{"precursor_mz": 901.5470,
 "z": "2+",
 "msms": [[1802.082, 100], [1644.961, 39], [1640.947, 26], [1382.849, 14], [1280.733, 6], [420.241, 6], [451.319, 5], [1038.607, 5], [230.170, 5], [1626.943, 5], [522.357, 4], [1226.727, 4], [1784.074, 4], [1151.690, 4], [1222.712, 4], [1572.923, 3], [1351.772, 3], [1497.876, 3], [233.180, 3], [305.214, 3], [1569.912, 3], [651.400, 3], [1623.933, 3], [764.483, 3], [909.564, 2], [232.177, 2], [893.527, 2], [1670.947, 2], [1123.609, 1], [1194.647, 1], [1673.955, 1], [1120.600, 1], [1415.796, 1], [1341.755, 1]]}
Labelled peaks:
451.319: y1
522.357: y2
651.400: y3
764.483: y4
893.527: y5
1382.849: y7
420.241: b1
909.564: b3
1038.607: b4
1151.690: b5
1280.733: b6
1351.772: b7
1802.082: precursor
305.214: whole tag
What it could be:
#1 [TMTpro]-DGK[TMTpro]EIEAK[TMTpro], 0.99
PTMs: a TMTpro tag on the N-terminus, a TMTpro tag on K3 and a TMTpro tag on K8; Chemical formula: C61[13C]21H139N13[15N]6O24; Calculated mass: 1801.0767 Da; Precursor error: +1.5 ppm; Matched intensity: 59%; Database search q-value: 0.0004; Source protein: Titin (TTN, A0A9F5I8Y1); Position in protein: 25118-25125; Order not fixed by the main ion series: G2-K3

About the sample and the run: The sample is from Python bivittatus. Ventricle lysed in SDS buffer, reduced/alkylated, SP3 digestion with Lys-C/trypsin, TMTpro 16-plex labelling, high-pH reversed-phase fractionation into 12 fractions, nano C18 LC on Q Exactive HF-X, HCD MS2 data-dependent top-15. Experimental condition: material: heart ventricle tissue; mixed: pooled feeding timepoints (TMT multiplex). The peptides come from proteins digested with trypsin. The experiment used Q Exactive HF-X as its mass spectrometer. Peaks come from MaxQuant's processed lists, in which most multiply charged fragments are given as 1+.